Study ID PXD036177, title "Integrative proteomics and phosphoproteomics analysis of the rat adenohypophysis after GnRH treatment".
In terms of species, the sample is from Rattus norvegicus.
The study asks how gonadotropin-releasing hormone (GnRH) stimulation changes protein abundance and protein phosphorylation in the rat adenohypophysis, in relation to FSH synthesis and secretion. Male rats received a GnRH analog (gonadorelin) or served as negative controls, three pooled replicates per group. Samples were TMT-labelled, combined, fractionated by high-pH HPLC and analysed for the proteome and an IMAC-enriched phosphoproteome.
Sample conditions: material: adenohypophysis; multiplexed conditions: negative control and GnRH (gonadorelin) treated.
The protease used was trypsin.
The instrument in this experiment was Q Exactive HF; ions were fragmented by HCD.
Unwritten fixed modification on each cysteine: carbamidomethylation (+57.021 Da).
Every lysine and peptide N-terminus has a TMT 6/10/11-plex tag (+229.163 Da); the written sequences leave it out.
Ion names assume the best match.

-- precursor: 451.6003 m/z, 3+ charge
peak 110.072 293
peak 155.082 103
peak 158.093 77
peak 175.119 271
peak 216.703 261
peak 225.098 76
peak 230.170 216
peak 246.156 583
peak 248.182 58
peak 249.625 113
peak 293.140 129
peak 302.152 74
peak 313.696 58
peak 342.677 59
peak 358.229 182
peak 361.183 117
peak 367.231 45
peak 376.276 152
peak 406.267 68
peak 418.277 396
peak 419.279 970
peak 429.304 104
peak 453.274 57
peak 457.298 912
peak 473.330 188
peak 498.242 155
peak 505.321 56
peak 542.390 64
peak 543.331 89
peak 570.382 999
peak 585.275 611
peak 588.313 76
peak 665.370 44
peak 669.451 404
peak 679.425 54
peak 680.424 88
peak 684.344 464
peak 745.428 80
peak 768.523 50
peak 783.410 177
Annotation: 570.38 b4+, 457.30 b3+, 585.28 y5+, 246.16 y2+, 684.34 y6+, 669.45 b5+, 110.07 imm(H), 175.12 y1+, 230.17 tag ion, 358.23 b2+, 783.41 y7+, 498.24 y4+, 293.14 y5++, 361.18 y3+, 249.63 y4++, 429.30 a3+, 158.09 y1-NH3+, 225.10 internal SH, 542.39 a4+, 342.68 y6++, 768.52 b6+
Candidate: GAVIVVSHDAR
Certainty: secure
Modifications: only the fixed ones
Theoretical neutral mass: 1351.7775 Da
Mass error: +1.2 ppm
Intensity explained: 67%
Bonds covered: 9 of 10
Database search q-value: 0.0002
Neutral mass: 1351.779 Da
Stretches of unproven order: G1-A2